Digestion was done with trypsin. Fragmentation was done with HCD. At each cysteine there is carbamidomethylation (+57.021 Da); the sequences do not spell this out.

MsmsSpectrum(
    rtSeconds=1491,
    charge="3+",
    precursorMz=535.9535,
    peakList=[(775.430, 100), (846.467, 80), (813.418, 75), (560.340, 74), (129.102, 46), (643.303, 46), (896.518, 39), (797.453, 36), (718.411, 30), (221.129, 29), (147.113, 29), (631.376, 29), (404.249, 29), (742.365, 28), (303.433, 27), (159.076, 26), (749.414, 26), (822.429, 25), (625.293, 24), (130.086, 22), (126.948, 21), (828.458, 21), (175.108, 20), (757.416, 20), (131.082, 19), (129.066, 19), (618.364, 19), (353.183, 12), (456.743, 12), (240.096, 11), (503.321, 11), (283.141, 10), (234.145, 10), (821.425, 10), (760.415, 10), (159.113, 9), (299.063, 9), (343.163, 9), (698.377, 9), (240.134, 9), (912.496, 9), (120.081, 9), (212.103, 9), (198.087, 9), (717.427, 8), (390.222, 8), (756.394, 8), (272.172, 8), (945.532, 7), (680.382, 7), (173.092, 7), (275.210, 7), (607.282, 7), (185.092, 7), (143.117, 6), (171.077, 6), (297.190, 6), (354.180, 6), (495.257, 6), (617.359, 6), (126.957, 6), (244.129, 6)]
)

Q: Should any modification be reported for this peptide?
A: No modification to report.

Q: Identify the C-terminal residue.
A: K, lysine.

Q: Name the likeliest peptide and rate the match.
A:
1) GATATTSAVAGSAGVGSLK - 0.99

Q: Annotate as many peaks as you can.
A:
* 147.113 = y1 +K
* 404.249 = y4 +GSL
* 503.321 = y5 +V
* 560.340 = y6 +G
* 631.376 = y7 +A
* 718.411 = y8 +S
* 775.430 = y9 +G
* 846.467 = y10 +A
* 945.532 = y11 +V
* 129.066 = b2 +GA
* 129.102 = y1-H2O
* 130.086 = y1-NH3
* 757.416 = y9-H2O
* 828.458 = y10-H2O
* 212.103 = b3-H2O
* 283.141 = b4-H2O
* 643.303 = b8-H2O
* 742.365 = b9-H2O
* 813.418 = b10-H2O
* 131.082 = internal SA-CO
* 159.076 = internal SA
* 173.092 = internal AT
* 244.129 = internal ATA

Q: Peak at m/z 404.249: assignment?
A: m/z 404.249 is identified as y4, representing the last 4 residues (GSLK), charge 1+.

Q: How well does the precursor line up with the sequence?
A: The deviation from the calculated m/z of 535.9529 is +1.1 ppm.

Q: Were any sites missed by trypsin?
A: No site was missed.

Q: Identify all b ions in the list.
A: b2.